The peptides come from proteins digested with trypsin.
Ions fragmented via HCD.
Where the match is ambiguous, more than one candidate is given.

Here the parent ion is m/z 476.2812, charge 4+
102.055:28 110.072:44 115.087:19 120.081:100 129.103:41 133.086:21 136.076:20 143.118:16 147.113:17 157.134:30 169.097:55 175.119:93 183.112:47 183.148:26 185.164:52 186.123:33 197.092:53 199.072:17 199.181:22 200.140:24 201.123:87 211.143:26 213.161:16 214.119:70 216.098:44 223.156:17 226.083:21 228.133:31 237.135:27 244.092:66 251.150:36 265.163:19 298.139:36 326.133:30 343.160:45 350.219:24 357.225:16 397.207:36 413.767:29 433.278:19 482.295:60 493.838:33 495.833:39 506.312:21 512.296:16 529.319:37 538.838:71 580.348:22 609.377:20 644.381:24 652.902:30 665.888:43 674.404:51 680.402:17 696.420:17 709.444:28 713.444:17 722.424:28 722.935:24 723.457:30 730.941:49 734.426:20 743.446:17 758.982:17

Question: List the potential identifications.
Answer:
1) VNEVLN[Deamidated]RLHLAIPTRR - firm, 99%

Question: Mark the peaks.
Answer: 175.119: y1; 529.319: y4; 265.163: y4^2; 713.444: y6; 357.225: y6^2; 413.767: y7^2; 482.295: y8^2; 538.838: y9^2; 674.404: y11^2; 730.941: y12^2; 214.119: b2; 343.160: b3; 512.296: y4-NH3; 696.420: y6-NH3; 665.888: y11-NH3^2; 722.424: y12-NH3^2; 197.092: b2-NH3; 326.133: b3-NH3; 186.123: a2; 102.055: E immonium; 110.072: H immonium

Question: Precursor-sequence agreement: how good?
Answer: Using the theoretical m/z of 476.2813, one obtains an error of -0.1 ppm.

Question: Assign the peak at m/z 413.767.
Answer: Peak m/z 413.767 -> y7^2: the last 7 residues (LAIPTRR), charge 2+.

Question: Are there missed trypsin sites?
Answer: 2, namely after R7 and R15.

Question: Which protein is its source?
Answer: GTP-binding protein 4 (GTPBP4, Q9BZE4), residues 353 to 368.